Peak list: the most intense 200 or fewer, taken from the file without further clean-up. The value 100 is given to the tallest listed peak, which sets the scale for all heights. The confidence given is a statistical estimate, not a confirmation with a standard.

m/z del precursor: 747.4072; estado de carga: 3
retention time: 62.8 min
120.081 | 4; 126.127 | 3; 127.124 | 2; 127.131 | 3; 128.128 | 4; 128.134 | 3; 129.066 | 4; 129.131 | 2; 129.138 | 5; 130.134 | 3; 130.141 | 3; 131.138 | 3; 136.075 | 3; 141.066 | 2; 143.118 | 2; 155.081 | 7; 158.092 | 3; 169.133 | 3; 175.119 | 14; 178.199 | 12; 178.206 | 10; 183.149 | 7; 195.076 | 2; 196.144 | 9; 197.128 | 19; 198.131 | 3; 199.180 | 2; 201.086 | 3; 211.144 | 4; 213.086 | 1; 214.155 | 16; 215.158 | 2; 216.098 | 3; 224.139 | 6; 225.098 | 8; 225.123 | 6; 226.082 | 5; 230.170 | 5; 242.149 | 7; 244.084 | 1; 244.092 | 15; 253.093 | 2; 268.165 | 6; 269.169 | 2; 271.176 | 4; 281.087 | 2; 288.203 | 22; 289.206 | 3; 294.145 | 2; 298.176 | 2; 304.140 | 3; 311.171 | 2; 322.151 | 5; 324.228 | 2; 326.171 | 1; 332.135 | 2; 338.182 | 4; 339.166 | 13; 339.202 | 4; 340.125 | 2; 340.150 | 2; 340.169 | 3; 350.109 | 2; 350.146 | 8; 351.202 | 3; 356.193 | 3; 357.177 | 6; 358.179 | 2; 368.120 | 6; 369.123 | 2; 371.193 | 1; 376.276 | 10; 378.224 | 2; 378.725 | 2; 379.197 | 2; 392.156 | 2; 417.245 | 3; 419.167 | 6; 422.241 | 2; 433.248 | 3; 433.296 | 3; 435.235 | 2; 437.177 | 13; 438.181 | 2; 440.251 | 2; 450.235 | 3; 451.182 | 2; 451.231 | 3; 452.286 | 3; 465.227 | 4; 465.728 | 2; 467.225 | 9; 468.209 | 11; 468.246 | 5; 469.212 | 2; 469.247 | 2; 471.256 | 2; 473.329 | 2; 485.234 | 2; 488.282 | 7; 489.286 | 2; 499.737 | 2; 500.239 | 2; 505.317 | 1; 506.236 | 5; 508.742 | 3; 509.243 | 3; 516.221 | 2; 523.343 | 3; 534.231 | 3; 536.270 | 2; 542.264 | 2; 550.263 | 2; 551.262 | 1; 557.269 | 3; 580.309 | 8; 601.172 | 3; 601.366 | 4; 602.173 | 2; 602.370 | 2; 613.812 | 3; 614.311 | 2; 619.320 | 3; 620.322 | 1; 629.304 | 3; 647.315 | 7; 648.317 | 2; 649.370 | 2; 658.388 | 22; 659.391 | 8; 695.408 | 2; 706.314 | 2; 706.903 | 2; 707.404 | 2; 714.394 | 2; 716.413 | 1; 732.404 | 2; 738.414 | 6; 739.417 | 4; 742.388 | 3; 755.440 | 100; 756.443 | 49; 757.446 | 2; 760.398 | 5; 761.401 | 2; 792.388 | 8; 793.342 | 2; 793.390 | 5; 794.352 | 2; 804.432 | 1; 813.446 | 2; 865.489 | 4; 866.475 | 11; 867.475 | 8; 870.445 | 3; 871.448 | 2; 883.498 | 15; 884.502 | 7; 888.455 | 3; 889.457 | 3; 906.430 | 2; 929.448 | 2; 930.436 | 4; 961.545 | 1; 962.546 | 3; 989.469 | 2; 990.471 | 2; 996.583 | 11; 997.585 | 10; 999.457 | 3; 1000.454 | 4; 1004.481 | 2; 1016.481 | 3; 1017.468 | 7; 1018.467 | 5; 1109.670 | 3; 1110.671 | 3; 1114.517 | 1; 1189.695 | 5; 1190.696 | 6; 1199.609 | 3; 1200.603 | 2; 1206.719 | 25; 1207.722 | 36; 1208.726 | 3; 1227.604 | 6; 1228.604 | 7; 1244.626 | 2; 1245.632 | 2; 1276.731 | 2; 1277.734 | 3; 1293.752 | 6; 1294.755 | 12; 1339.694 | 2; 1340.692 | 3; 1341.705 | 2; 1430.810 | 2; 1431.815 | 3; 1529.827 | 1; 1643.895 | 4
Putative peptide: QLNELPDHSPLLQPGLAELR
Estimated confidence: very high, 99%
Precursor error: +1.6 ppm
Cleavages seen: 16 of 19
From protein: Alpha-tocopherol transfer protein (Ttpa, Q8BWP5)
Residues: 13-32
Species: Mus musculus
Neutral mass: 2239.200 Da
Order not fixed by the main ion series: Q1-L2, L5-D7
Peak identities:
126.127,tag reporter
127.124,tag reporter
127.131,tag reporter
128.128,tag reporter
128.134,tag reporter
129.131,tag reporter
129.138,tag reporter
130.134,tag reporter
130.141,tag reporter
131.138,tag reporter
155.081,internal-PG
158.092,y1-NH3
175.119,y1
183.149,internal-LP-CO
201.086,internal-AE
211.144,internal-LP
213.086,internal-PD
214.155,a2
215.158,a2+i
216.098,internal-NE-CO
224.139,b2-H2O
225.098,internal-HS
225.123,b2-NH3
226.082,internal-NE-H2O
242.149,b2
244.092,internal-NE
253.093,internal-DH
268.165,internal-PGL
269.169,internal-PGL+i
271.176,y2-NH3
288.203,y2
289.206,y2+i
298.176,internal-SPL
304.140,internal-HSP-H2O
322.151,internal-HSP
324.228,internal-PLL
326.171,internal-LPD
338.182,b3-H2O
339.166,b3-NH3
339.202,internal-LQP
340.125,internal-DHS
350.146,internal-PDH
356.193,b3
357.177,internal-LNE
358.179,internal-LNE+i
371.193,internal-GLAE
378.224,y7(2+)
378.725,y7(2+)+i
417.245,y3
433.248,y8-H2O(2+)
435.235,internal-HSPL
437.177,internal-PDHS
438.181,internal-PDHS+i
452.286,internal-PLLQ
465.227,b8-H2O(2+)
465.728,b8-H2O(2+)+i
467.225,b4-H2O
468.209,b4-NH3
468.246,internal-PGLAE
469.212,b4-NH3+i
469.247,internal-PGLAE+i
471.256,y4-NH3
485.234,b4
488.282,y4
489.286,y4+i
508.742,b9-H2O(2+)
509.243,b9-H2O(2+)+i
534.231,internal-PDHSP
557.269,b10-H2O(2+)
580.309,b5-H2O
601.366,y5
602.370,y5+i
613.812,b11-H2O(2+)
614.311,b11-H2O(2+)+i
647.315,internal-PDHSPL
648.317,internal-PDHSPL+i
658.388,y6
659.391,y6+i
706.903,y13-H2O(2+)
707.404,y13-H2O(2+)+i
738.414,y7-NH3
739.417,y7-NH3+i
755.440,y7
756.443,y7+i
757.446,y7+2i
792.388,b7-H2O
793.390,b7-H2O+i
865.489,y8-H2O
866.475,y8-NH3
867.475,y8-NH3+i
883.498,y8
884.502,y8+i
929.448,b8-H2O
930.436,b8-NH3
996.583,y9
997.585,y9+i
1016.481,b9-H2O
1017.468,b9-NH3
1018.467,b9-NH3+i
1109.670,y10
1110.671,y10+i
1114.517,b10-NH3
1189.695,y11-NH3
1190.696,y11-NH3+i
1206.719,y11
1207.722,y11+i
1208.726,y11+2i
1227.604,b11-NH3
1228.604,b11-NH3+i
1244.626,b11
1245.632,b11+i
1276.731,y12-NH3
1277.734,y12-NH3+i
1293.752,y12
1339.694,b12-H2O
1340.692,b12-NH3
1341.705,b12-NH3+i
1430.810,y13
1431.815,y13+i

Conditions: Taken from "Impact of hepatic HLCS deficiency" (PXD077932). Biological source: Mus musculus. Recorded for this sample: run type: fraction series; material: liver; genotype: Hlcs floxed; time: 24 h fasted; tmt mix: eGFP-injected control and iCre-injected Hlcs liver knockout; fraction: 18. The peptides come from proteins digested with trypsin. Peptides were fragmented with HCD and the spectra were recorded on Orbitrap Fusion Lumos.